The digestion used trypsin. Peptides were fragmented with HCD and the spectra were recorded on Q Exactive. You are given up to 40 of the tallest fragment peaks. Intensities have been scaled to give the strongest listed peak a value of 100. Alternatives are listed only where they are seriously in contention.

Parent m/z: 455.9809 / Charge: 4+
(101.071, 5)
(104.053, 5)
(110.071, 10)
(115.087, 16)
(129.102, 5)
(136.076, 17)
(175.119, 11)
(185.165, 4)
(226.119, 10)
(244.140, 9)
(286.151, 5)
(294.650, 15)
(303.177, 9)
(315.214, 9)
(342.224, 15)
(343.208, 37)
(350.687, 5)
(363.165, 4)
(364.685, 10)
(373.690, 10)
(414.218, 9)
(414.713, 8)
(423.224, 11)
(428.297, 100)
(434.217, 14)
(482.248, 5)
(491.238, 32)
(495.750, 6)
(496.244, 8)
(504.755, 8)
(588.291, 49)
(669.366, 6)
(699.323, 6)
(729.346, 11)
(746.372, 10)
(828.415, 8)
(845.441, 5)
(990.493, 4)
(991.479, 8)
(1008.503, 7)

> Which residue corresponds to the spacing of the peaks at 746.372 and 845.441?
The observed gap, 99.069, agrees with the residue mass of valine (V), 99.068.

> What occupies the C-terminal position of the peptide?
That is arginine (R).

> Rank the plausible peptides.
{"QVHPFHVYPQPGMQR": "secure, 99%"}

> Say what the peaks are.
101.071 → a1+
104.053 → imm(M)
110.071 → imm(H)
136.076 → imm(Y)
175.119 → y1+
226.119 → int(PQ)
286.151 → y2-NH3+
294.650 → y5++
303.177 → y2+
364.685 → b6-H2O++
373.690 → b6++
414.218 → b7-H2O++
414.713 → b7-NH3++
423.224 → b7++
434.217 → y3+
491.238 → y4+
495.750 → b8-H2O++
496.244 → b8-NH3++
504.755 → b8++
588.291 → y5+
699.323 → y6-NH3+
729.346 → b6-NH3+
746.372 → b6+
828.415 → b7-NH3+
845.441 → b7+
990.493 → b8-H2O+
991.479 → b8-NH3+
1008.503 → b8+